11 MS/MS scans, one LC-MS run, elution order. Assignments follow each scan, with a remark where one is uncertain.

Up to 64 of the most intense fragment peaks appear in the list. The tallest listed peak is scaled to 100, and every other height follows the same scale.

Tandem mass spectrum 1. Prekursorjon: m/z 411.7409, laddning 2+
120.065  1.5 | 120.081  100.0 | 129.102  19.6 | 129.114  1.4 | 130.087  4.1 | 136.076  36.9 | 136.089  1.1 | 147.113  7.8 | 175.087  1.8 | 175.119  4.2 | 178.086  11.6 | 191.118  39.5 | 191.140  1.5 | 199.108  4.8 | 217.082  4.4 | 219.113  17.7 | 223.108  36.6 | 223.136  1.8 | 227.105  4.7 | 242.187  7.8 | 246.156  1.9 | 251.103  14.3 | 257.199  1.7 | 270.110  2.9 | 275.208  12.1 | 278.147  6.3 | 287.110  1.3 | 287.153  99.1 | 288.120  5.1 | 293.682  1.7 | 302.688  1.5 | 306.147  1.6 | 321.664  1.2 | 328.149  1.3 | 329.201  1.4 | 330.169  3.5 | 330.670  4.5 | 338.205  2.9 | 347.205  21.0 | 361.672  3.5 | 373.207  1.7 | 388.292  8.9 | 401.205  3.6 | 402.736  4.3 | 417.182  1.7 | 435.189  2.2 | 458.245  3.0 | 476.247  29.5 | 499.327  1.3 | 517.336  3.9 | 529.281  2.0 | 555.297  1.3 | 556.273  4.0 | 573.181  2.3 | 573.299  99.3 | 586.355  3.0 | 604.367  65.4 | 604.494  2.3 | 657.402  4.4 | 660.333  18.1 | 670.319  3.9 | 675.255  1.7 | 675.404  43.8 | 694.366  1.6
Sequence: FASEIKK (confidence 99%)
Taxon: Methanococcus maripaludis
Fragment matches:
120.08: immonium F
129.10: y1-H2O
130.09: y1-NH3
147.11: y1
191.12: a2
217.08: internal-SE
219.11: b2
242.19: internal-IK
257.20: y2-H2O
270.11: internal-ASE-H2O
275.21: y2
278.15: a3
288.12: internal-ASE
293.68: y5-H2O^2
302.69: y5^2
306.15: b3
329.20: y6-H2O^2
330.17: internal-SEI
338.21: y6^2
388.29: y3
401.21: internal-ASEI
402.74: parent-H2O^2
417.18: b4-H2O
435.19: b4
499.33: y4-H2O
517.34: y4
586.36: y5-H2O
604.37: y5
675.40: y6
Apparently also in the isolation window: YSPETAR/2 at m/z 412.20, with y1 175.12, y2 246.16, b2 251.10, y3 347.21, y4 476.25, y5 573.30, y6 660.33

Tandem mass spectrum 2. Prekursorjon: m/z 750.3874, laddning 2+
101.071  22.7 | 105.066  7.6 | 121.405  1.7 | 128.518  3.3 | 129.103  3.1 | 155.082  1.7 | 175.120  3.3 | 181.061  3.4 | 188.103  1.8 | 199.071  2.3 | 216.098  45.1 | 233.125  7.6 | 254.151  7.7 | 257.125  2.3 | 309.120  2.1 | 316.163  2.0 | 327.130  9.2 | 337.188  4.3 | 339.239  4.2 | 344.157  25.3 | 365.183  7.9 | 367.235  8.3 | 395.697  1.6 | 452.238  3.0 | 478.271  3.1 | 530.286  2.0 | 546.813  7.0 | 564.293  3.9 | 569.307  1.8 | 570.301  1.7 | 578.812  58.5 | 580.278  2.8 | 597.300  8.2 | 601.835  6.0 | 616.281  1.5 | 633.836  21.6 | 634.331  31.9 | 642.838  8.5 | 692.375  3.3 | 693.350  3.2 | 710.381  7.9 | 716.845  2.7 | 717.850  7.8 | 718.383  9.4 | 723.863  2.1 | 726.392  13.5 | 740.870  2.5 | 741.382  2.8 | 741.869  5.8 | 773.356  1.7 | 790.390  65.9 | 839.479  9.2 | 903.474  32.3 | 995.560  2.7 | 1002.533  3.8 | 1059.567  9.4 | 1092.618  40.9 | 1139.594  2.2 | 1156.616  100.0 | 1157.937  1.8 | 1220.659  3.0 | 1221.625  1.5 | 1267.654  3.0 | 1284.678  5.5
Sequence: SQQPGVLPENM(+15.99)KR (confidence 99%)
Fragment matches:
101.07: immonium Q
155.08: internal-PG
175.12: y1
188.10: a2
199.07: b2-NH3
216.10: b2
254.15: internal-PGV
257.13: internal-QQ
316.16: a3
327.13: b3-NH3
344.16: b3
367.24: internal-PGVL
395.70: y6^2
452.24: y7^2
530.29: y9^2
546.81: y10-CH4SO^2
564.29: y4
569.31: a6
570.30: y10-NH3^2
578.81: y10^2
580.28: b6-NH3
597.30: b6
616.28: internal-PENM(+15.99)K
633.84: y11-H2O^2
634.33: y11-NH3^2
642.84: y11^2
692.38: b7-H2O
710.38: b7
718.38: parent-CH4SO^2
726.39: y6-CH4SO
741.38: parent-H2O^2
741.87: parent-NH3^2
773.36: y6-NH3
790.39: y6
839.48: y7-CH4SO
903.47: y7
995.56: y9-CH4SO
1002.53: y8
1059.57: y9
1092.62: y10-CH4SO
1139.59: y10-NH3
1156.62: y10
1267.65: y11-NH3
1284.68: y11

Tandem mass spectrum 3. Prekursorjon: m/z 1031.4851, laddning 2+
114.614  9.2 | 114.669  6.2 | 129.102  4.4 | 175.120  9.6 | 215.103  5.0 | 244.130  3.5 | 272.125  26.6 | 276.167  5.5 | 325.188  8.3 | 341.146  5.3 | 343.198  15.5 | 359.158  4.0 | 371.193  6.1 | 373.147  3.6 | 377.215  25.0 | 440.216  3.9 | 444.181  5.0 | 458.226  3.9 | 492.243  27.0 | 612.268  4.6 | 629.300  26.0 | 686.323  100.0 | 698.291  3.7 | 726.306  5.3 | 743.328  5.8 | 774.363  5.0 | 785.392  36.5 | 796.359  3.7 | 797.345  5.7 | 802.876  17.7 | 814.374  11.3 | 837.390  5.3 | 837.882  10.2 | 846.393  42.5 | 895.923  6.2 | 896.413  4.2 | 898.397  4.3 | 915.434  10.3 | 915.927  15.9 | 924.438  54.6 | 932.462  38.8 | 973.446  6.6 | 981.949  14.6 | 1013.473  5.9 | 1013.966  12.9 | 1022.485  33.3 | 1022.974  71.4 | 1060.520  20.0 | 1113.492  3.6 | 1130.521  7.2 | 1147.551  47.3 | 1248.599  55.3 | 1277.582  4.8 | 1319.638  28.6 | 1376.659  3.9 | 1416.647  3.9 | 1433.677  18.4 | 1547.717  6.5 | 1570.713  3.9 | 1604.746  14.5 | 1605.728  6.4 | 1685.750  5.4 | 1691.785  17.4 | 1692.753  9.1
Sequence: VDGVSGNNATSQFVGHDTTR (confidence 99%)
Taxon: Methanococcus maripaludis
Fragment matches:
175.12: y1
215.10: b2
244.13: a3
272.13: b3
276.17: y2
343.20: a4
359.16: internal-DGVS
371.19: b4
373.15: internal-SGNN
377.22: y3
440.22: b5-H2O
458.23: b5
492.24: y4
612.27: b7-NH3
686.32: y6
726.31: b8-NH3
743.33: b8
774.36: y14^2
785.39: y7
796.36: b9-H2O
797.35: b9-NH3
802.88: y15^2
814.37: b9
837.39: y16-H2O^2
837.88: y16-NH3^2
846.39: y16^2
895.92: y17^2
898.40: b10-NH3
915.93: y18-NH3^2
924.44: y18^2
932.46: y8
973.45: y19-NH3^2
981.95: y19^2
1022.49: parent-H2O^2
1022.97: parent-NH3^2
1060.52: y9
1113.49: b12-NH3
1130.52: b12
1147.55: y10
1248.60: y11
1277.58: b13
1319.64: y12
1376.66: b14
1416.65: b15-NH3
1433.68: b15
1547.72: y14
1604.75: y15
1685.75: b17
1691.79: y16

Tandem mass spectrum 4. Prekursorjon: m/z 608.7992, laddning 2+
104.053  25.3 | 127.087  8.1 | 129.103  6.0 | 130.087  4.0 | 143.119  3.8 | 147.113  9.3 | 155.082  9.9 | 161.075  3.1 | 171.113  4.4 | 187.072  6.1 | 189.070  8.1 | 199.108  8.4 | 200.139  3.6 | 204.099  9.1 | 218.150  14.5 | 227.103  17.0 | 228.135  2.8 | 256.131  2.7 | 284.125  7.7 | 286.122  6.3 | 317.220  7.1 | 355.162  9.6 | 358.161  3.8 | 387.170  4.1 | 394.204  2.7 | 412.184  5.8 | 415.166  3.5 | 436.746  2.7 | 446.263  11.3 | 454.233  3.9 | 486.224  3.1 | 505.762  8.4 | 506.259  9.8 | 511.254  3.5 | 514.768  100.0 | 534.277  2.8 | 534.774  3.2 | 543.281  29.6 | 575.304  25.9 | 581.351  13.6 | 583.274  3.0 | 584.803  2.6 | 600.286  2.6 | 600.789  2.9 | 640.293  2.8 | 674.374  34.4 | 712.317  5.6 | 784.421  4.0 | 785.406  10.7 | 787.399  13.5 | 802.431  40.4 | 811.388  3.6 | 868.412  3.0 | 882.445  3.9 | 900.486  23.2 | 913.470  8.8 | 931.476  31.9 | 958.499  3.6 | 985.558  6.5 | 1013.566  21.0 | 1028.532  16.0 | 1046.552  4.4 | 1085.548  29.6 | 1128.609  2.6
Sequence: MGPEQVEEVAK (confidence 99%)
Taxon: Methanococcus maripaludis
Fragment matches:
104.05: immonium M
127.09: internal-GP-CO
129.10: y1-H2O
130.09: y1-NH3
143.12: internal-VA-CO
147.11: y1
155.08: internal-GP
161.08: a2
171.11: internal-VA
189.07: b2
199.11: internal-PE-CO
200.14: y2-H2O
218.15: y2
227.10: internal-PE
228.14: internal-QV
284.13: internal-GPE
286.12: b3
317.22: y3
355.16: internal-PEQ
358.16: internal-VEE
387.17: a4
412.18: internal-GPEQ
415.17: b4
446.26: y4
454.23: internal-PEQV
486.22: internal-EQVE
505.76: y9-H2O^2
506.26: y9-NH3^2
514.77: y9^2
534.28: y10-H2O^2
534.77: y10-H2O^2 M+1
543.28: y10^2
575.30: y5
583.27: internal-PEQVE
600.29: parent-NH3^2
600.79: parent-NH3^2 M+1
674.37: y6
712.32: internal-PEQVEE
784.42: y7-H2O
785.41: y7-NH3
802.43: y7
913.47: y8-H2O
931.48: y8
1028.53: y9
1085.55: y10

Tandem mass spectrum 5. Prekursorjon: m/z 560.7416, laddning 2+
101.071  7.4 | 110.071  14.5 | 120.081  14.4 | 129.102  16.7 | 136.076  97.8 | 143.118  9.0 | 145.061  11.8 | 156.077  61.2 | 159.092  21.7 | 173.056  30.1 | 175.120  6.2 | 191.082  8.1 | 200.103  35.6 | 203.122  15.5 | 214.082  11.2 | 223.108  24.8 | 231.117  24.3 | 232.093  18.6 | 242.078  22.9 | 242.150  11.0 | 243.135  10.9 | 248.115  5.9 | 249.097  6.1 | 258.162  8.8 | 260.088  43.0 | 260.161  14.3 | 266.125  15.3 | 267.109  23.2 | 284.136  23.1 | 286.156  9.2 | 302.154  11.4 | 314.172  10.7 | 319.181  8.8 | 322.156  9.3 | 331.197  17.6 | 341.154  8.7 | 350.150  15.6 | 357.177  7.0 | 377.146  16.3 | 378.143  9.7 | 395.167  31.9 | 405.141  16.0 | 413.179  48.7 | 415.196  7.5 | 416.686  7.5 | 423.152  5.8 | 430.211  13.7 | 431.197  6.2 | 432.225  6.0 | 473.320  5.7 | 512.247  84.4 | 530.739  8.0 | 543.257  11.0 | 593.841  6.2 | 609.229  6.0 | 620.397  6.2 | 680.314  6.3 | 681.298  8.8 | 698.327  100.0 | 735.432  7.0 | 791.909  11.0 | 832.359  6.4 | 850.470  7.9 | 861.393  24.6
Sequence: DGSYWVEQH (confidence 99%)
Taxon: Methanococcus maripaludis
Fragment matches:
101.07: immonium Q
110.07: immonium H
136.08: immonium Y
145.06: a2
156.08: y1
159.09: immonium W
173.06: b2
232.09: a3
242.08: b3-H2O
248.12: y4-NH3^2
258.16: internal-WV-CO
260.09: b3
266.13: y2-H2O
267.11: y2-NH3
284.14: y2
286.16: internal-WV
322.16: internal-YW-CO
341.15: y5-NH3^2
350.15: internal-YW
357.18: internal-VEQ
395.17: y3-H2O
405.14: b4-H2O
413.18: y3
415.20: internal-WVE
423.15: b4
431.20: y6^2
512.25: y4
543.26: internal-WVEQ
609.23: b5
680.31: y5-H2O
681.30: y5-NH3
698.33: y5
861.39: y6

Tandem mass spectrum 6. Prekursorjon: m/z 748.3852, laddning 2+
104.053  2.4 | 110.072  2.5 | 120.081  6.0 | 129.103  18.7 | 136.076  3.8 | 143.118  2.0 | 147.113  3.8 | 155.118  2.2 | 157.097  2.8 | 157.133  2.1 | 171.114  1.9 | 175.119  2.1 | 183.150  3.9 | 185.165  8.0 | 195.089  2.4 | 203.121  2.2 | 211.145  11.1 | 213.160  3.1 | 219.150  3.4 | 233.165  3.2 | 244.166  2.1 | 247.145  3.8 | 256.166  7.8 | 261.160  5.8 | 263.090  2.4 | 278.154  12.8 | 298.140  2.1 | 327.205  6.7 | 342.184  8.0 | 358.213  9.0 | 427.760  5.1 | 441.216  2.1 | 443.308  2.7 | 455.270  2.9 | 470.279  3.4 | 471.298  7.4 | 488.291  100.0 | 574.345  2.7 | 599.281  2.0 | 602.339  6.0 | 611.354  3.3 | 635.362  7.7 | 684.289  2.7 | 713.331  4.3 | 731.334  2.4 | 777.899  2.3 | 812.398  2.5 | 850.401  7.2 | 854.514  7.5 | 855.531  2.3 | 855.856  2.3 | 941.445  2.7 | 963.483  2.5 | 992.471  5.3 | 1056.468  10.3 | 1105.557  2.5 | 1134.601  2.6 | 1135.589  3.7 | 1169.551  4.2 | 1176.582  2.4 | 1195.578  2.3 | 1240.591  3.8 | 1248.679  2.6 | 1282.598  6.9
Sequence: GVVAIDEVNSAFM(+15.99)K (confidence 90%)
Taxon: Methanococcus maripaludis
Fragment matches:
104.05: immonium M
120.08: immonium F
129.10: a2
147.11: y1
157.10: b2
256.17: b3
327.21: b4
441.22: y3
599.28: y5
713.33: y6
812.40: y7
941.45: y8
992.47: y9-CH4SO
1056.47: y9
1105.56: y10-CH4SO
1169.55: y10
1240.59: y11

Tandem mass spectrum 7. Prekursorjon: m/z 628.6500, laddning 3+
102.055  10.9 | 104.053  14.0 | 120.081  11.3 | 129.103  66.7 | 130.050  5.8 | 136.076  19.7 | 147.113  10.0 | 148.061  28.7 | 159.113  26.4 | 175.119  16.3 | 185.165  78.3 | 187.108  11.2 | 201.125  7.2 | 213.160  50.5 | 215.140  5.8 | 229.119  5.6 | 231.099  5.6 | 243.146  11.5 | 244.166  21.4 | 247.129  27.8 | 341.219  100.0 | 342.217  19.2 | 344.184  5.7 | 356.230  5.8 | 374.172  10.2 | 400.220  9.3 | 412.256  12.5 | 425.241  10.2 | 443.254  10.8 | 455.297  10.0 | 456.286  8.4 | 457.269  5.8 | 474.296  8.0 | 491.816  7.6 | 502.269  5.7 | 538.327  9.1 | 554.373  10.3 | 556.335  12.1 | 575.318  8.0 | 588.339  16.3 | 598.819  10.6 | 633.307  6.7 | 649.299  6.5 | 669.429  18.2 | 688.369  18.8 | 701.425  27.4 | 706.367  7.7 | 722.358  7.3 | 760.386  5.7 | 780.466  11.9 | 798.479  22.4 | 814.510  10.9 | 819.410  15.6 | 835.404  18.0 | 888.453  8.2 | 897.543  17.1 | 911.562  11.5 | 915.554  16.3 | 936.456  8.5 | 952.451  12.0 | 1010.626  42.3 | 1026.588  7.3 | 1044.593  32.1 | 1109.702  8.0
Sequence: SVKPFEMLTEM(+15.99)YAPPK (confidence 80%) or SVKPFEM(+15.99)LTEMYAPPK (confidence 20%)
The site of the modification is ambiguous.
Taxon: Methanococcus maripaludis
Fragment matches, assuming the first:
102.06: immonium E
104.05: immonium M
120.08: immonium F
129.10: y1-H2O
136.08: immonium Y
147.11: y1
159.11: a2
187.11: b2
244.17: y2
341.22: y3
344.18: internal-LTE
374.17: internal-PFE
412.26: b4
502.27: internal-KPFE
575.32: y5
688.37: b6
722.36: y6
819.41: b7
888.45: y8-CH4SO
952.45: y8
Apparently also in the isolation window: LVETLINKVVE/2 at m/z 628.88, with y1 148.06, b2 213.16, y2 247.13, b4 443.25, y4 474.30, b5 556.34, y5 588.34, y6 701.43, y7 814.51, b8 911.56, y8 915.55, b9 1010.63, y9 1044.59, b10 1109.70

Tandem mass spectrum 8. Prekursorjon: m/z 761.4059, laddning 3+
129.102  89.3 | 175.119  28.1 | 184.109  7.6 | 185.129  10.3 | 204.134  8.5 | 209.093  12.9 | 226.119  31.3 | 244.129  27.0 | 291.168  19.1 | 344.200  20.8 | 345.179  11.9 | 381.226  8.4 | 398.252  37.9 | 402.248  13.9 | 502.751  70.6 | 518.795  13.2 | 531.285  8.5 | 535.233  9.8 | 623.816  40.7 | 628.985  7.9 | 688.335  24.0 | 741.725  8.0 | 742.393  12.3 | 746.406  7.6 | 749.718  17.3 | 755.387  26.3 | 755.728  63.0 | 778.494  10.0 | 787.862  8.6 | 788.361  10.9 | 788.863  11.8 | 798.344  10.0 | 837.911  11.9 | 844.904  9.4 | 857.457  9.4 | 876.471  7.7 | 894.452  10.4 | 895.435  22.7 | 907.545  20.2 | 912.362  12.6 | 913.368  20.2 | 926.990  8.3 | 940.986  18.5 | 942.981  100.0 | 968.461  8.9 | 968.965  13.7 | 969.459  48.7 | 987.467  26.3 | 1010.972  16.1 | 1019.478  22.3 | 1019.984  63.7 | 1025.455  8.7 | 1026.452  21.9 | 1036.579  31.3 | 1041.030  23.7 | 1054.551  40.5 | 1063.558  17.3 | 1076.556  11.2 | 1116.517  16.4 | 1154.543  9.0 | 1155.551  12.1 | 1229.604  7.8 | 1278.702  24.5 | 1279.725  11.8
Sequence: LAGRPIAVEELEGMEREINR (confidence 99%)
Taxon: Methanococcus maripaludis
Fragment matches:
175.12: y1
185.13: b2
344.20: y5^2
381.23: b4-NH3
398.25: b4
402.25: y3
502.75: y8^2
518.80: b10^2
531.29: y4
623.82: y10^2
688.34: y11^2
755.73: parent-NH3^3
778.49: b8
837.91: y14^2
876.47: b16^2
894.45: y15^2
907.55: b9
940.99: b17^2
942.98: y16^2
987.47: y8-NH3
1036.58: b10
1041.03: y18-NH3^2
1054.55: b19^2
1076.56: y19-NH3^2
1116.52: y9-NH3
1229.60: y10-NH3
1278.70: b12
Apparently also in the isolation window: DKTFTIADYAKLDFDEDSGK/3 at m/z 760.37, with y2 204.13, b2 244.13, y3 291.17, b3 345.18, y5 535.23, y8 912.36

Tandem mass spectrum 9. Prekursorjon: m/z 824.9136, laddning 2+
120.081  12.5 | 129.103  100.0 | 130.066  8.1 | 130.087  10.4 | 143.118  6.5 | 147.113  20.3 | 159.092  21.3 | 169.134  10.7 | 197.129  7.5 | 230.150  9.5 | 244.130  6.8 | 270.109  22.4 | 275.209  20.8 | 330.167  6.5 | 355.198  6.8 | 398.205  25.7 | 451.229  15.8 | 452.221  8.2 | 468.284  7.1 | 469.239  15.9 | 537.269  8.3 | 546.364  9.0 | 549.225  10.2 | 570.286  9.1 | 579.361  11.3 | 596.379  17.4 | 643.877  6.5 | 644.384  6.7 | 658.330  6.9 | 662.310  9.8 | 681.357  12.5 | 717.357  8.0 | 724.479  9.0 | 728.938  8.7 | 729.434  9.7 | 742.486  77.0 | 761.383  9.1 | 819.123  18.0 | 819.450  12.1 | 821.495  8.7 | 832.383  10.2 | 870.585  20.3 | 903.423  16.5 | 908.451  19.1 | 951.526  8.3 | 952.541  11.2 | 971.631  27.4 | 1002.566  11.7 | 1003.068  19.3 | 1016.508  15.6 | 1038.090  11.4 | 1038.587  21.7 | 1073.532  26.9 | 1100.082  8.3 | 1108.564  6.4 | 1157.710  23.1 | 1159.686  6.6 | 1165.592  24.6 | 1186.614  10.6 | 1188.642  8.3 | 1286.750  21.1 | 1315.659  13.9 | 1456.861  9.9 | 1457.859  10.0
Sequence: EGTPVGSIFVIGDSDR (confidence 90%)
Taxon: Methanococcus maripaludis
Fragment matches:
120.08: immonium F
270.11: b3-H2O
549.23: y5
662.31: y6
681.36: y13^2
761.38: y7
908.45: y8
1108.56: y10
1165.59: y11

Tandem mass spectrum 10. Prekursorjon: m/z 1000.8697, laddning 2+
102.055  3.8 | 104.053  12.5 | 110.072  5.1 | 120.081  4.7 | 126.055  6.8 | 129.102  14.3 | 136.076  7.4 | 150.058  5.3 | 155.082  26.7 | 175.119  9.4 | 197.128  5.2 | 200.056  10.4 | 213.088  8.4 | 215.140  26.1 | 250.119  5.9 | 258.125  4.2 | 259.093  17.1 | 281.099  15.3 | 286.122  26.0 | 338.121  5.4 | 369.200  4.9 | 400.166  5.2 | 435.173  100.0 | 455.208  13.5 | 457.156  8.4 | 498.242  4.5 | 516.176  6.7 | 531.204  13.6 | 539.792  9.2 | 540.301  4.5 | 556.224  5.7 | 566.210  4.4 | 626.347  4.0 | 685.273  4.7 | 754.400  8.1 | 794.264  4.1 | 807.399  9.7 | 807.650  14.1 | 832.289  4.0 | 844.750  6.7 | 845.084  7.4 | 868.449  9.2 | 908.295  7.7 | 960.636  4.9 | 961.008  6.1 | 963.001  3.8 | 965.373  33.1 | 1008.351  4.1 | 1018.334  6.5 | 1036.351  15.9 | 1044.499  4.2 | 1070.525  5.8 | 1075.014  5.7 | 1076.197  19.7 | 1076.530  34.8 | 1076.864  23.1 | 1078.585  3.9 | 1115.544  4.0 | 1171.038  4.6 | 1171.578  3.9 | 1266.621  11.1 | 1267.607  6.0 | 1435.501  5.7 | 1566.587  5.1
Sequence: GAPDMGDMGGM(+15.99)PGMGGMPGMM (confidence 60%) or GAPDMGDM(+15.99)GGMPGMGGMPGMM (confidence 15%) or GAPDM(+15.99)GDMGGMPGMGGMPGMM (confidence 10%)
The site of the modification is ambiguous.
Fragment matches, assuming the first:
104.05: immonium M
150.06: y1
281.10: y2
286.12: internal-PGM
338.12: y3
400.17: internal-PGMGG
435.17: y4
516.18: internal-PDMGD
531.20: internal-PGMGGM
566.21: y5
832.29: b9
965.37: y10
1008.35: a11
1018.33: b11-H2O
1036.35: b11
1435.50: b16

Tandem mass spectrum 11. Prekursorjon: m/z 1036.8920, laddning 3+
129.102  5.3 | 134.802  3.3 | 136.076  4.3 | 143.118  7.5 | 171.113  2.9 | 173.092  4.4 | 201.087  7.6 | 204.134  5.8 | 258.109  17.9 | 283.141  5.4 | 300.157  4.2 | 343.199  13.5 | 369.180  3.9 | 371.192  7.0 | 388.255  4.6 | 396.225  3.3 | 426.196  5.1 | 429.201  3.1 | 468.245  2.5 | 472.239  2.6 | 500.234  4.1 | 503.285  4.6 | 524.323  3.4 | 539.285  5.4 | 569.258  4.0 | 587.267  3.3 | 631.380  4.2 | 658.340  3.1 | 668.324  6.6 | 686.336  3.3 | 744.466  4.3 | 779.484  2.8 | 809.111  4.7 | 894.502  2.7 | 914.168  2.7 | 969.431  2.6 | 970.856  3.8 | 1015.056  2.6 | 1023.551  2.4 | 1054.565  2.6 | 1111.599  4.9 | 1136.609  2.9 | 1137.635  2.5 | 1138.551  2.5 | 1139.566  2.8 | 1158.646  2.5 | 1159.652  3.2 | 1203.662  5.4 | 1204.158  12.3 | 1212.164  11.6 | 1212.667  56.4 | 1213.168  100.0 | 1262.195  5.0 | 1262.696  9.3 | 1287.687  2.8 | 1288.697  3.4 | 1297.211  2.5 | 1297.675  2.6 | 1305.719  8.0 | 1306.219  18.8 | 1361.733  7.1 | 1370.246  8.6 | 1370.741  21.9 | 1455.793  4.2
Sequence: AEGIESVPANLKAALDELENNSVLKDALGK (confidence 90%)
Taxon: Methanococcus maripaludis
Fragment matches:
129.10: y1-H2O
173.09: a2
201.09: b2
204.13: y2
258.11: b3
283.14: internal-PAN
300.16: internal-EGI
343.20: a4
371.19: b4
388.26: y4
396.23: internal-PANL
429.20: internal-EGIE
472.24: a5
500.23: b5
503.29: y5
524.32: internal-PANLK
569.26: b6-H2O
587.27: b6
631.38: y6
658.34: a7
668.32: b7-H2O
686.34: b7
744.47: y7
1158.65: y11
1159.65: y11 M+1
1203.66: y23-NH3^2
1204.16: y23-NH3^2 M+1
1212.16: y23^2
1287.69: y12
1288.70: y12 M+1

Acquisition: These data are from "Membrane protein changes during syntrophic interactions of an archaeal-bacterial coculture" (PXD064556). Species listed for the study: Nitratidesulfovibrio vulgaris str. Hildenborough and Methanococcus maripaludis S2. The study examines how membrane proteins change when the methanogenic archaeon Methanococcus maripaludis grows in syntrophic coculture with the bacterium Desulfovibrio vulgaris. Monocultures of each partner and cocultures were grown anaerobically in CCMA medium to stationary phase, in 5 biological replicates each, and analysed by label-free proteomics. The sample: treatment: monoculture; material: whole cells; medium: CCMA medium, anaerobic, 37 °C; time: stationary phase. Digestion enzyme: trypsin. Acquisition: HCD on Orbitrap Exploris 480.